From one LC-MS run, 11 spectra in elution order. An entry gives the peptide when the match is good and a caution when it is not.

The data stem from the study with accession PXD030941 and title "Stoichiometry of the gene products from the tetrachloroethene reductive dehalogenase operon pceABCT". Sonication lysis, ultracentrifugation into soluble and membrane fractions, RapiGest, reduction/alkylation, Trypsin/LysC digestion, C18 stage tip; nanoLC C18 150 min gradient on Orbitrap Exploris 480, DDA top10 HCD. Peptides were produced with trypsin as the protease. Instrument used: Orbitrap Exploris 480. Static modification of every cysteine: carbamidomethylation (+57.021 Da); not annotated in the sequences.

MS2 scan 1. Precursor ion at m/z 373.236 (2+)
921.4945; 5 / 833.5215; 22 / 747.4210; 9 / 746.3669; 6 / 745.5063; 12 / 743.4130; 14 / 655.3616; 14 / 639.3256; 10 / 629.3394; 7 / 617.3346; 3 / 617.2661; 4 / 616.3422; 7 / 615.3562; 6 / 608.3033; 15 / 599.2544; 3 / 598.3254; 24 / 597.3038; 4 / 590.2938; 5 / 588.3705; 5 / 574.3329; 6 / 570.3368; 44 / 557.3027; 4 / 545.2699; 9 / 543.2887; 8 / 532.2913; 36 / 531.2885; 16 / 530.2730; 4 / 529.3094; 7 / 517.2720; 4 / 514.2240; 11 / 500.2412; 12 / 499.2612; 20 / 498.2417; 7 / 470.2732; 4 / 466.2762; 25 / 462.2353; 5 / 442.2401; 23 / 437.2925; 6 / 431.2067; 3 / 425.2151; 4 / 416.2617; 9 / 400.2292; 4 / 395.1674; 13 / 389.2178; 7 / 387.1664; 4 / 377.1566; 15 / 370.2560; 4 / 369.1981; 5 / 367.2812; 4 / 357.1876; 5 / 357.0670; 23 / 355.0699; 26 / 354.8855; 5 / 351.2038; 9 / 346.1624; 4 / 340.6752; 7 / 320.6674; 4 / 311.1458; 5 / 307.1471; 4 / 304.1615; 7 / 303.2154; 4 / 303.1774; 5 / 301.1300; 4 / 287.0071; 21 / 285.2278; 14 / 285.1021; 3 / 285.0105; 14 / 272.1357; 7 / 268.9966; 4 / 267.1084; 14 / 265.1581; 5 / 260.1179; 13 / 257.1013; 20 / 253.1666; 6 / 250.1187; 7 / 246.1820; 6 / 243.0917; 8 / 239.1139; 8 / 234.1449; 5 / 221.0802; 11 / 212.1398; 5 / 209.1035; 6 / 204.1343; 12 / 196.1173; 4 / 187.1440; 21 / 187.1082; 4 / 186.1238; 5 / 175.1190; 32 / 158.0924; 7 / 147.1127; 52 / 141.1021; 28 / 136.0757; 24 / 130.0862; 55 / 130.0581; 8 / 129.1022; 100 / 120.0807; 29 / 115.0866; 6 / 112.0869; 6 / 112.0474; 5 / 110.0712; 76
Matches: unidentified
Neutral mass: 744.457 Da

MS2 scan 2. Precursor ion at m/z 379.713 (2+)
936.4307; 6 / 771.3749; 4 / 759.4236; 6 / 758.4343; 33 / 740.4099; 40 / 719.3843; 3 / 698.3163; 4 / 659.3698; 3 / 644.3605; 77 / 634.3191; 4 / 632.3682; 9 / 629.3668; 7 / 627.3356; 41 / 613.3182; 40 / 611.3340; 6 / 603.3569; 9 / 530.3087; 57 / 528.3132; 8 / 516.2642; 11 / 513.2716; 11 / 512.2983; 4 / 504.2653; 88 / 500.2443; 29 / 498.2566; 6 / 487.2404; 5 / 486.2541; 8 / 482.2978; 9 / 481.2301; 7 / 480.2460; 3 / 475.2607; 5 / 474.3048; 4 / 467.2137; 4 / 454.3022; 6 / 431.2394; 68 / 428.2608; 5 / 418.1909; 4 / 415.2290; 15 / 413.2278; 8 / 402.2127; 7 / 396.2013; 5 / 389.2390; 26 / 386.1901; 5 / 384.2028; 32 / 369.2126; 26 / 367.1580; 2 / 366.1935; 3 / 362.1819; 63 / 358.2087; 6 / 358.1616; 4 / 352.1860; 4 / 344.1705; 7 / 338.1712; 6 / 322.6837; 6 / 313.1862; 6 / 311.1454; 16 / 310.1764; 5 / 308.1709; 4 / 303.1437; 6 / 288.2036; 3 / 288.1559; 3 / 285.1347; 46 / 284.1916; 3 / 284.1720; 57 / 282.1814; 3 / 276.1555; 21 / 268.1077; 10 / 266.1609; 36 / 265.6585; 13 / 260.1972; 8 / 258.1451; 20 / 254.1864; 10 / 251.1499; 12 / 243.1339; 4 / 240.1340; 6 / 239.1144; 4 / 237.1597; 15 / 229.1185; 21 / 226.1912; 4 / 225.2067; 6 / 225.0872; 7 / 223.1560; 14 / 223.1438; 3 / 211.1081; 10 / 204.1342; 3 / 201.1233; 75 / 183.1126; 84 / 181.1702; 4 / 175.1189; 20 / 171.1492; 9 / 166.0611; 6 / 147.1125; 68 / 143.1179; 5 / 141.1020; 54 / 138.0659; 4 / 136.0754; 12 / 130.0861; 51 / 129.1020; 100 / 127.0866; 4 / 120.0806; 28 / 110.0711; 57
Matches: no peptide assigned
Neutral mass: 757.411 Da

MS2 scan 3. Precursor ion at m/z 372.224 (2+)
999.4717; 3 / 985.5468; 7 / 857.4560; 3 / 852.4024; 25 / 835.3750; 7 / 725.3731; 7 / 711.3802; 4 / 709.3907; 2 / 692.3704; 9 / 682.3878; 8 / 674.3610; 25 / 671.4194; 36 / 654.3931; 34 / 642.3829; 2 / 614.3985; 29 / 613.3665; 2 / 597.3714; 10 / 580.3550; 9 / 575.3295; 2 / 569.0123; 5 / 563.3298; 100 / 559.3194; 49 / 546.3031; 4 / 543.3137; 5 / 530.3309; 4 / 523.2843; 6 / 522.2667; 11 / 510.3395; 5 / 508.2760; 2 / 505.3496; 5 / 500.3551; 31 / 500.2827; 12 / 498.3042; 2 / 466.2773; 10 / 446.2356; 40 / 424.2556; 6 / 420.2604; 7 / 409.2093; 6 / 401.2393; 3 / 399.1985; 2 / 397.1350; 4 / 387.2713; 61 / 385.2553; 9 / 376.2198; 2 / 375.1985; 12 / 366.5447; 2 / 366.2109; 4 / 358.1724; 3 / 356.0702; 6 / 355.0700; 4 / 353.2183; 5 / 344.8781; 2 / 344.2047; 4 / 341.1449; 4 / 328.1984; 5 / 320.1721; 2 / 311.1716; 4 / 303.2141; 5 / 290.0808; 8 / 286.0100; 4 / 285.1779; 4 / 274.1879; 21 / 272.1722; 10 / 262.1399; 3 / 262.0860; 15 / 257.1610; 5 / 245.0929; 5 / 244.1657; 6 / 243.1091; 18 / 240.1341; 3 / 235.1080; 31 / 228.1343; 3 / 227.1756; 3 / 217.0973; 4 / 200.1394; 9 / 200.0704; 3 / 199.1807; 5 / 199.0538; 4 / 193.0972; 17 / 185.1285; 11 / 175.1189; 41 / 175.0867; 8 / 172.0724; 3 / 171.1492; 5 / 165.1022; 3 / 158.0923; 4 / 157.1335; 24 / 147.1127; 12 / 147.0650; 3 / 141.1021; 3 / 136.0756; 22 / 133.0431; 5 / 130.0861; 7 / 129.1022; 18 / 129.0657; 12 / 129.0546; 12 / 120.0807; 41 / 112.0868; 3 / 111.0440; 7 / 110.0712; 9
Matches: unidentified
Neutral mass: 742.433 Da
A peptide near this m/z would explain some peaks: KKPM(+15.99)IDLPR (3+), giving 175.1189 [y1], 272.1722 [y2], 385.2553 [y3], 500.2827 [y4], 613.3665 [y5], 857.4560 [y7], 985.5468 [y8]

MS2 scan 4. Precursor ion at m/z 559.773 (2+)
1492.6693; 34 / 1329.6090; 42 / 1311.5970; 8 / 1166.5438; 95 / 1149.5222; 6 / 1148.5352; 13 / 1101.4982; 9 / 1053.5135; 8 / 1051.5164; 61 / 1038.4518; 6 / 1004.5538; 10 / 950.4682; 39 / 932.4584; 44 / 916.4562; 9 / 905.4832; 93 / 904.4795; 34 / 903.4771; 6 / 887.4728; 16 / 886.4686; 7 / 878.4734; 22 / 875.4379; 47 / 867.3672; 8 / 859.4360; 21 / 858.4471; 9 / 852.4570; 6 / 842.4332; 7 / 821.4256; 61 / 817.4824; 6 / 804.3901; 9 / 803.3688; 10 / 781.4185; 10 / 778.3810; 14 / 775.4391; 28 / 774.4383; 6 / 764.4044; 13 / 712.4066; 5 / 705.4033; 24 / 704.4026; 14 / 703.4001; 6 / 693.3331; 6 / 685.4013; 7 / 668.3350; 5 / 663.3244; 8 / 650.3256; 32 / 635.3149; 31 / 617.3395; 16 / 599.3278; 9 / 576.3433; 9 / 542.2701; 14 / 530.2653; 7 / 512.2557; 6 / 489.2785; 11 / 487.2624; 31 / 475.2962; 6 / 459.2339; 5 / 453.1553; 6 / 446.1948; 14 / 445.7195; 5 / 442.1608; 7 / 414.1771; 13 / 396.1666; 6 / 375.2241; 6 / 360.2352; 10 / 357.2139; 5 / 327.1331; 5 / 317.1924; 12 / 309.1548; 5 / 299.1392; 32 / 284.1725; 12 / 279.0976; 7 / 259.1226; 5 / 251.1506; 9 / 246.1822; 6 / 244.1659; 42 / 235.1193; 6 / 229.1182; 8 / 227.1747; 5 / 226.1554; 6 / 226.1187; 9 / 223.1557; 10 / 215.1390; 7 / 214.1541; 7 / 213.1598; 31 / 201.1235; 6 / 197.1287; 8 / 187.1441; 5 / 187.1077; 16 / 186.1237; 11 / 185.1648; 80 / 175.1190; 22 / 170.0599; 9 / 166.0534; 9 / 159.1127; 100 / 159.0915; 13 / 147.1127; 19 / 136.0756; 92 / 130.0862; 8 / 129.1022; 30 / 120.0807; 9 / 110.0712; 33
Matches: {"WGPQYPQSR": "strong, 95%"}
Chemical formula: C51H71N15O14
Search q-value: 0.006
Neutral mass: 1117.531 Da
Identified fragments: 136.0756 [Imm-Y], 159.0915 [Imm-W], 175.1190 [y1], 487.2624 [y4], 650.3256 [y5], 778.3810 [y6], 875.4379 [y7], 932.4584 [y8]
Further peaks fit a co-eluting peptide: LVEAGATVEVK (2+), giving 147.1127 [y1], 213.1598 [b2], 246.1822 [y2], 375.2241 [y3], 703.4001 [y7], 774.4383 [y8], 903.4771 [y9]

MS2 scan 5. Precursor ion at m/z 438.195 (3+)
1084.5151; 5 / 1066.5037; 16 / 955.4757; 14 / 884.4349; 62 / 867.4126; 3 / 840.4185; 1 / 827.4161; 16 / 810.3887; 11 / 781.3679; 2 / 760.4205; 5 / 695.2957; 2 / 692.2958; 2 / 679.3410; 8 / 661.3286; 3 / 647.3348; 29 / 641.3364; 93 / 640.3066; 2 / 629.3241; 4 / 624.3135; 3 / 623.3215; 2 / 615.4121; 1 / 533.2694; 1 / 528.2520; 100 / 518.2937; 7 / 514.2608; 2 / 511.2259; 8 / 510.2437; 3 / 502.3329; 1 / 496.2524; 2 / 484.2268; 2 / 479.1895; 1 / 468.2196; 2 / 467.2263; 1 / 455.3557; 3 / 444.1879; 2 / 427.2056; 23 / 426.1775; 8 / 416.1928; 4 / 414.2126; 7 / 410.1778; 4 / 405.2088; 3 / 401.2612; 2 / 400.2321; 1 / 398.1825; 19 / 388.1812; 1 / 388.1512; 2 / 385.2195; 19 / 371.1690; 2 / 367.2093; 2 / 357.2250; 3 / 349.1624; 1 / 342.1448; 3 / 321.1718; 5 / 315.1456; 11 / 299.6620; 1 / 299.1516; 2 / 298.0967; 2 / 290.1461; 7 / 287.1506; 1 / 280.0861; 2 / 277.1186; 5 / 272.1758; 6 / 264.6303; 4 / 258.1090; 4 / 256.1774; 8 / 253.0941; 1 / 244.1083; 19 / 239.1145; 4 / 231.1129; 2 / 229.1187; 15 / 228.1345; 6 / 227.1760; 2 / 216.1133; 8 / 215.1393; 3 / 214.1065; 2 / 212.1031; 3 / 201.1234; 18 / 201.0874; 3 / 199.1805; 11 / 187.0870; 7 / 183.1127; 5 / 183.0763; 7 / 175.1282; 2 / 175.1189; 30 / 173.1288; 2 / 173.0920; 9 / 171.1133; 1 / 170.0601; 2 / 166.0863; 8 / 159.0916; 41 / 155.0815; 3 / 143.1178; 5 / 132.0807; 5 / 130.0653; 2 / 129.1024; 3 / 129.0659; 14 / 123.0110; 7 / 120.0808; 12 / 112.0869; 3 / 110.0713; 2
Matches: not identified
Neutral mass: 1311.563 Da
A peptide near this m/z would explain some peaks: GAVEAGWITHDR (3+), giving 129.0659 [b2], 175.1189 [y1], 228.1345 [b3], 290.1461 [y2], 427.2056 [y3], 528.2520 [y4], 641.3364 [y5], 827.4161 [y6], 884.4349 [y7], 955.4757 [y8], 1084.5151 [y9]

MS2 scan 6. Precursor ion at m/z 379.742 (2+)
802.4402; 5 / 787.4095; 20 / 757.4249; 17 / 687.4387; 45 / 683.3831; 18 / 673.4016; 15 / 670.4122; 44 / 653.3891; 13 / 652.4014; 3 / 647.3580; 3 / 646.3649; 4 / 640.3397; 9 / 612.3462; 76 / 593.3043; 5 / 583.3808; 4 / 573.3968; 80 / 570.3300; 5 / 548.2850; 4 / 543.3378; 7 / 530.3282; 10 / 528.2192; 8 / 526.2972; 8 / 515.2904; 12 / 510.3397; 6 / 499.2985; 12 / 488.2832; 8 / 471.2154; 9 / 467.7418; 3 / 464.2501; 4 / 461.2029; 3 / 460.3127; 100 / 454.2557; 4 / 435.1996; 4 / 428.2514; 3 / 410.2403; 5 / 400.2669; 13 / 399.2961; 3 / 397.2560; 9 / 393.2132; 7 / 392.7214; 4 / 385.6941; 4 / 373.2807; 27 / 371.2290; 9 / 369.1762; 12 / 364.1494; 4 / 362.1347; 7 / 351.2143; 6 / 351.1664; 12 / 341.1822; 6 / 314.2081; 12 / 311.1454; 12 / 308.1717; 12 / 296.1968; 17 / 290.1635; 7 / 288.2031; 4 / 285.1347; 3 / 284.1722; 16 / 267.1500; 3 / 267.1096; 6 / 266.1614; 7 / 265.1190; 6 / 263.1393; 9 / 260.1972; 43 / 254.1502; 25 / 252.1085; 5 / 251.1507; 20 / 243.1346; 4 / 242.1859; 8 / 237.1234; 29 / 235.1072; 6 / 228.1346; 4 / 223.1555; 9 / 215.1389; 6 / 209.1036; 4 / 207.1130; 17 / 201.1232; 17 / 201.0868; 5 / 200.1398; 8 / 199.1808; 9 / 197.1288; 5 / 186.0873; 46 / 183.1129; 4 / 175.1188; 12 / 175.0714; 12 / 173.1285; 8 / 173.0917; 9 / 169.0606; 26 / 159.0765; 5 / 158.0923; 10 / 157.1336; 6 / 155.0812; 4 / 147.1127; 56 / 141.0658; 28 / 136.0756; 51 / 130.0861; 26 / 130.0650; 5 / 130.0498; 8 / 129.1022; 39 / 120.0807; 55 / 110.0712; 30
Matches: {"ANISLLK": "strong, 90%"}
Chemical formula: C34H63N9O10
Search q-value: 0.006
Neutral mass: 757.469 Da
Identified fragments: 129.1022 [y1-H2O], 130.0861 [y1-NH3], 147.1127 [y1], 158.0923 [a2], 169.0606 [b2-NH3], 186.0873 [b2], 242.1859 [y2-H2O], 260.1972 [y2], 296.1968 [ISL-H2O internal], 314.2081 [ISL internal], 369.1762 [b4-NH3], 371.2290 [p-NH3²⁺], 373.2807 [y3], 428.2514 [NISL internal], 460.3127 [y4], 573.3968 [y5], 670.4122 [y6-NH3], 687.4387 [y6]

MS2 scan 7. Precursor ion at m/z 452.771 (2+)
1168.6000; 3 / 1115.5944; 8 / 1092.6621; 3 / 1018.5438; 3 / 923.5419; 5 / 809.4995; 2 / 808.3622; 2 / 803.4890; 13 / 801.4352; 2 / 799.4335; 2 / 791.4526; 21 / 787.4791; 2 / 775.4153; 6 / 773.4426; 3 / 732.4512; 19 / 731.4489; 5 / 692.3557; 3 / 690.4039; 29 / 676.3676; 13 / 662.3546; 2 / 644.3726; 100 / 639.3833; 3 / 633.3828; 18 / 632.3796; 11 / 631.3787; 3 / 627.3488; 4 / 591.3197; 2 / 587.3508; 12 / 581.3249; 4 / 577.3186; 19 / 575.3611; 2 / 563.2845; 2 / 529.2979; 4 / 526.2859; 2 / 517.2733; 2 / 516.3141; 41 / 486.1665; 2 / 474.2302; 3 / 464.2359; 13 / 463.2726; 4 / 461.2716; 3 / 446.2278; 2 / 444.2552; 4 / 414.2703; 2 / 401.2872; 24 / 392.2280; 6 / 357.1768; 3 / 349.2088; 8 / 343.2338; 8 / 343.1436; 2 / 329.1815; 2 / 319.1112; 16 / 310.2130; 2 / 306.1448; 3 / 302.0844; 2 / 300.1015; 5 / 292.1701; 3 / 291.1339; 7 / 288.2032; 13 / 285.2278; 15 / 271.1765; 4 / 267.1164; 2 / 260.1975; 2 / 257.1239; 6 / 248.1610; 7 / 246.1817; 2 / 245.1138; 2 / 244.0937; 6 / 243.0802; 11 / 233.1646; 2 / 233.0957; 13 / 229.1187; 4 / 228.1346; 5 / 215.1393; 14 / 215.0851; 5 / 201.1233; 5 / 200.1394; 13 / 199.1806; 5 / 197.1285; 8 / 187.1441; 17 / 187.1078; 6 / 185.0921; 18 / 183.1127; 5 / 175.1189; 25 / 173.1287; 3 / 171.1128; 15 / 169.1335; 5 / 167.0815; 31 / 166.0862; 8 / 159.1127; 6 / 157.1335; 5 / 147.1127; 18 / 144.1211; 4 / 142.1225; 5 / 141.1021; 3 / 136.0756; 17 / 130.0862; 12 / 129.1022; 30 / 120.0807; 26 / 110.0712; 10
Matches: {"LTLIDTTK": "very strong, 99%"}
Chemical formula: C40H73N9O14
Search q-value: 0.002
Neutral mass: 903.527 Da
Identified fragments: 129.1022 [y1-H2O], 130.0862 [y1-NH3], 147.1127 [y1], 187.1441 [a2], 197.1285 [b2-H2O], 215.1393 [b2], 248.1610 [y2], 310.2130 [b3-H2O], 349.2088 [y3], 444.2552 [p-NH3²⁺], 446.2278 [y4-H2O], 464.2359 [y4], 577.3186 [y5], 690.4039 [y6], 773.4426 [y7-H2O], 791.4526 [y7]

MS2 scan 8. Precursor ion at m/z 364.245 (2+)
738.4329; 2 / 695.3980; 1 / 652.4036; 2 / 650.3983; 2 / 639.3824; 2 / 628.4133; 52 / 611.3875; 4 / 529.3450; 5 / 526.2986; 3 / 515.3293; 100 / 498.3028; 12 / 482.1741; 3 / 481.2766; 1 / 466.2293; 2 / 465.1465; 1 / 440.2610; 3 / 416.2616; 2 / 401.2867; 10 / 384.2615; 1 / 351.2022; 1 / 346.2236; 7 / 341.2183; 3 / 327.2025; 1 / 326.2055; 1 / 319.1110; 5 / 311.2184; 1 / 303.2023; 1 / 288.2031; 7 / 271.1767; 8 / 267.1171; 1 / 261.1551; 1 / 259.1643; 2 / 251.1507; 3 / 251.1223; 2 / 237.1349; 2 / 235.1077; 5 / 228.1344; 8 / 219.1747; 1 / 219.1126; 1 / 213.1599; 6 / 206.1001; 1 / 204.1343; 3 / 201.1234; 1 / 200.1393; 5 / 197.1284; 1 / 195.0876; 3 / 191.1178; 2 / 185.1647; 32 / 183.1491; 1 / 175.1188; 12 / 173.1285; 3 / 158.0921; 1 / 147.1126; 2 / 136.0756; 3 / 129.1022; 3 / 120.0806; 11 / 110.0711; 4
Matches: not identified
Neutral mass: 726.475 Da

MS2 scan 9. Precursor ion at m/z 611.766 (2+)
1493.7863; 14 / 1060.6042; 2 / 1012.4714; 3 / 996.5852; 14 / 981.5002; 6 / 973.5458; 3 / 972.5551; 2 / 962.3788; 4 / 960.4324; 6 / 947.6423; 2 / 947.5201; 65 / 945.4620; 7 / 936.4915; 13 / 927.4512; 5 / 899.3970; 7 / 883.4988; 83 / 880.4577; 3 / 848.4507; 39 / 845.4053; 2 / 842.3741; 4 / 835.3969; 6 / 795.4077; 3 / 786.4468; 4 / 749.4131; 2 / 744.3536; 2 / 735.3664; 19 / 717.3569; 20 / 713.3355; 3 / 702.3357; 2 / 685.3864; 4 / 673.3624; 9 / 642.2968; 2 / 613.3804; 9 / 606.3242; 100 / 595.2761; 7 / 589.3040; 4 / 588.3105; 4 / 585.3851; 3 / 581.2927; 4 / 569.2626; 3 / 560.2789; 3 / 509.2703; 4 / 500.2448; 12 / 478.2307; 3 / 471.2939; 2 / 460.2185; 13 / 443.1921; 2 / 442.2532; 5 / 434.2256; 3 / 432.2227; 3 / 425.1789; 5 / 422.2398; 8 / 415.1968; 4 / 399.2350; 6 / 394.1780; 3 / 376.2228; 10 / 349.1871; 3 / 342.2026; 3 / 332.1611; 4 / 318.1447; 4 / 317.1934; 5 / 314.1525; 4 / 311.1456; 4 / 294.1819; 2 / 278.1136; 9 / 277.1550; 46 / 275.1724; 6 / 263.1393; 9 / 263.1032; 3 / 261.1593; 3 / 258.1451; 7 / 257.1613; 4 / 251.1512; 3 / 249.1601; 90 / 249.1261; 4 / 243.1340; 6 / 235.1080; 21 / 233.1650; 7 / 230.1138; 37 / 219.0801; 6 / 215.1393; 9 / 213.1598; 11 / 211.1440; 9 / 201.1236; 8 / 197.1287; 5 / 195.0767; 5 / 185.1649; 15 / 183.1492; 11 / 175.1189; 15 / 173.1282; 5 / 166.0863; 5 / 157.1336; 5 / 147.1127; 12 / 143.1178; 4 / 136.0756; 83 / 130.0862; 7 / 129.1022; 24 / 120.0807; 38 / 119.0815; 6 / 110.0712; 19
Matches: {"DFDTYFTEGK": "moderate, 75%"}
Neutral mass: 1221.517 Da
Identified fragments: 120.0807 [Imm-F], 129.1022 [y1-H2O], 130.0862 [y1-NH3], 136.0756 [Imm-Y], 147.1127 [y1], 235.1080 [a2], 263.1032 [b2], 434.2256 [y4], 581.2927 [y5], 744.3536 [y6], 845.4053 [y7], 960.4324 [y8]
Further peaks fit a co-eluting peptide: YIVLEPSFQK (2+), giving 275.1724 [y2], 277.1550 [b2], 376.2228 [b3], 422.2398 [y3], 509.2703 [y4], 606.3242 [y5], 735.3664 [y6], 848.4507 [y7], 947.5201 [y8], 1060.6042 [y9]

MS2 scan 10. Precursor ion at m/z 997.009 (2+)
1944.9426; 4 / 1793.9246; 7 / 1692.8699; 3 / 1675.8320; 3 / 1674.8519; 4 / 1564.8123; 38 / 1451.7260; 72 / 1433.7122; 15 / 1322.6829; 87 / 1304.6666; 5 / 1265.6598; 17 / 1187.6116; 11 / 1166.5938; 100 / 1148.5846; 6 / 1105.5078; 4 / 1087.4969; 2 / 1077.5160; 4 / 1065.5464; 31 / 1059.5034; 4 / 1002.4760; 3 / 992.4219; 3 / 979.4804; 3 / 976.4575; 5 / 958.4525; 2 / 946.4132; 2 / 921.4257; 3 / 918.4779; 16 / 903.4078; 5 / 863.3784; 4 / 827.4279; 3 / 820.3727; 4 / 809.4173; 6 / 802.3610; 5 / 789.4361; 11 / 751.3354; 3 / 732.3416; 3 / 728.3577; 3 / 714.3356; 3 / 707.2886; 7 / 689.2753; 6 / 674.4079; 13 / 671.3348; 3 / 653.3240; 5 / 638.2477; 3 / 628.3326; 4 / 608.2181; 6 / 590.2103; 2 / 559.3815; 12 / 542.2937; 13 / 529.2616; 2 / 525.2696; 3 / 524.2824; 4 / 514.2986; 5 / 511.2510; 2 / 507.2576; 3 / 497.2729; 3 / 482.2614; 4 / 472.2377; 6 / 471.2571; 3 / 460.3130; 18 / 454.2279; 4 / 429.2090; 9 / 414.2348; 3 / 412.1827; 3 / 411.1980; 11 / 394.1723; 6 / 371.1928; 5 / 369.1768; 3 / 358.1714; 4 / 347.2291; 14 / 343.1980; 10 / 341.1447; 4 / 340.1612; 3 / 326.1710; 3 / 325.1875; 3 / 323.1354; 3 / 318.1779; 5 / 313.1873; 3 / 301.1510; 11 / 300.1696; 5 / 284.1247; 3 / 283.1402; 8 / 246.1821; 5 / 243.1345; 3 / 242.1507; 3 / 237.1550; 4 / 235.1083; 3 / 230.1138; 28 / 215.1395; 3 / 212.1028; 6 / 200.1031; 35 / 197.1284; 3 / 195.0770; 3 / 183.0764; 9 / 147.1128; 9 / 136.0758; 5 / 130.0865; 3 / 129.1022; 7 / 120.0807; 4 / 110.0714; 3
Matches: no reliable match
Neutral mass: 1992.003 Da

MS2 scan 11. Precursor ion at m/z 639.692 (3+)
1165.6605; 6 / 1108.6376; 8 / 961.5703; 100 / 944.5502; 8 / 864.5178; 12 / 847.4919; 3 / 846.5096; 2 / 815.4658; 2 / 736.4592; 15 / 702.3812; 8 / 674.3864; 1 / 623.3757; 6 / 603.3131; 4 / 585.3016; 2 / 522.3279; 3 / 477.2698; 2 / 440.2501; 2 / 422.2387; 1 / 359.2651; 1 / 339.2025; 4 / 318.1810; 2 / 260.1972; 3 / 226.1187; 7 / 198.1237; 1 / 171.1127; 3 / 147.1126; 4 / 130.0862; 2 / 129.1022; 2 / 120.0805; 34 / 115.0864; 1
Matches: {"LLELDGVALEFKEEALK": "weak, 60%"}
Neutral mass: 1916.054 Da
Identified fragments: 120.0805 [Imm-F], 129.1022 [y1-H2O], 130.0862 [y1-NH3], 147.1126 [y1], 260.1972 [y2]
Further peaks fit a co-eluting peptide: LGFPQLTYVIK (2+), giving 171.1127 [b2], 318.1810 [b3], 359.2651 [y3], 522.3279 [y4], 623.3757 [y5], 736.4592 [y6], 864.5178 [y7], 961.5703 [y8], 1108.6376 [y9], 1165.6605 [y10]